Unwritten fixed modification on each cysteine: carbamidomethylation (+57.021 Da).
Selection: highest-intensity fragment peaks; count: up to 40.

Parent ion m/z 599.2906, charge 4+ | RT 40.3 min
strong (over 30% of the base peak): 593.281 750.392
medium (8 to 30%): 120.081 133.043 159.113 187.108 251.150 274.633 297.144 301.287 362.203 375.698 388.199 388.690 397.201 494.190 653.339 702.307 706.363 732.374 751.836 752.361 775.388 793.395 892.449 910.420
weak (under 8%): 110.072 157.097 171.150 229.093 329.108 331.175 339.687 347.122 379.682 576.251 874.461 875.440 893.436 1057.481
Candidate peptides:
* LHNNNISVVGSSDFCPPGHNTK	99%
Mods: only the fixed ones
Elemental formula: C101H156N32O34S
Explained intensity: 83%
Backbone bonds with an ion: 11 of 21
Neutral mass: 2393.133 Da
Peptide ends: one end was not made by the enzyme
Matched peaks: imm. H (110.072), imm. F (120.081), imm. C(cam) (133.043), VG internal (157.097), SV-CO internal (159.113), SV internal (187.108), NN internal (229.093), b2 (251.150), b5++ (297.144), GSSD internal (347.122), y3 (362.203), y7++ (375.698), b7-H2O++ (388.199), b7-NH3++ (388.690), b7++ (397.201), b5-NH3 (576.251), b5 (593.281), y6 (653.339), y13++ (702.307), b6 (706.363), y7-H2O (732.374), y7 (750.392), y14++ (751.836), b7-H2O (775.388), b7 (793.395), b8-H2O (874.461), b8-NH3 (875.440), y8 (910.420), y9 (1057.481)

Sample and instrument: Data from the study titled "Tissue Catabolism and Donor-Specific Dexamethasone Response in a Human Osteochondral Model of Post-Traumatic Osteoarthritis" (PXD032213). Sampled organism(s): Homo sapiens. Digest: trypsin. Run on Q Exactive HF-X, fragmented with HCD.